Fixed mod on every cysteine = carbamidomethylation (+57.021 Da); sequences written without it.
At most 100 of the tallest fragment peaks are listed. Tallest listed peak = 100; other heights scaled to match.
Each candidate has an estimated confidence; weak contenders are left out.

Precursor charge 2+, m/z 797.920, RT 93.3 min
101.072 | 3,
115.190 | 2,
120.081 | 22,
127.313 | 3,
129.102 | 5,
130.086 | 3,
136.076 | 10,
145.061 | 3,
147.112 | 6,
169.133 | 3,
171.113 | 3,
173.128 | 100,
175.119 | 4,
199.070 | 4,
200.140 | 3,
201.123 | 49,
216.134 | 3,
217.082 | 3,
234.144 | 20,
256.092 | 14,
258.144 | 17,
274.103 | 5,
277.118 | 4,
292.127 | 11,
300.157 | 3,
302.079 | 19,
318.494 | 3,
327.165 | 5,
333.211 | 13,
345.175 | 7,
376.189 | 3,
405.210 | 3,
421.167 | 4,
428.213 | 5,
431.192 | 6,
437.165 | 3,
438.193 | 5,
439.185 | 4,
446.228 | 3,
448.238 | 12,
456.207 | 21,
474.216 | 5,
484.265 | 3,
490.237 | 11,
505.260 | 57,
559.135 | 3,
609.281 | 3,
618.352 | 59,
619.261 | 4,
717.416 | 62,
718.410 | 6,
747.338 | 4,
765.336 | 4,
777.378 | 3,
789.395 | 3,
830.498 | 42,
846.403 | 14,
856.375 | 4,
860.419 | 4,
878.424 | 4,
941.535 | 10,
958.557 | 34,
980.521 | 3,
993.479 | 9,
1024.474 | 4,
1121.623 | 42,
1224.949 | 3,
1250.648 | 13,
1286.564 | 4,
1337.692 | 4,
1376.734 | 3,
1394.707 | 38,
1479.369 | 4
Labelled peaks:
| m/z | ion |
|---|---|
| 101.072 | Q immonium |
| 129.102 | y1-18 |
| 130.086 | y1-17 |
| 136.076 | Y immonium |
| 145.061 | internal GS |
| 147.112 | y1 |
| 171.113 | internal LG |
| 173.128 | a2 |
| 199.070 | internal SE-18 |
| 201.123 | b2 |
| 216.134 | y2-18 |
| 217.082 | internal SE |
| 234.144 | y2 |
| 256.092 | internal GSE-18 |
| 258.144 | b3 |
| 274.103 | internal GSE |
| 292.127 | internal YQ |
| 327.165 | b4-18 |
| 333.211 | y3 |
| 345.175 | b4 |
| 405.210 | internal YQI |
| 421.167 | internal EYQ |
| 437.165 | internal GSEY |
| 448.238 | y4 |
| 456.207 | b5-18 |
| 474.216 | b5 |
| 505.260 | y5 |
| 618.352 | y6 |
| 619.261 | b6-18 |
| 717.416 | y7 |
| 747.338 | b7-18 |
| 765.336 | b7 |
| 789.395 | p-17^2+ |
| 830.498 | y8 |
| 860.419 | b8-18 |
| 878.424 | b8 |
| 941.535 | y9-17 |
| 958.557 | y9 |
| 1121.623 | y10 |
| 1250.648 | y11 |
| 1337.692 | y12 |
| 1394.707 | y13 |
Peptide: SLGSEYQIVLGDVSK 99%
Mods: none
Formula: C70H115N17O25
Bond coverage: 13 of 14
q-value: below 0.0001
Protein: 3-oxoacyl-[acyl-carrier-protein] reductase (BSQ49_03610, A0A3Q8CLK0)
Location: 50-64
Species: Liquorilactobacillus hordei
Precursor neutral mass: 1593.825 Da

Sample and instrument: Sample details: organism: Liquorilactobacillus hordei; strain: TMW 1.1822; material: whole culture cells; treatment: none (single culture); time: 10 hour; medium: water kefir medium. The digestion used trypsin. These are HCD spectra acquired on Q Exactive HF.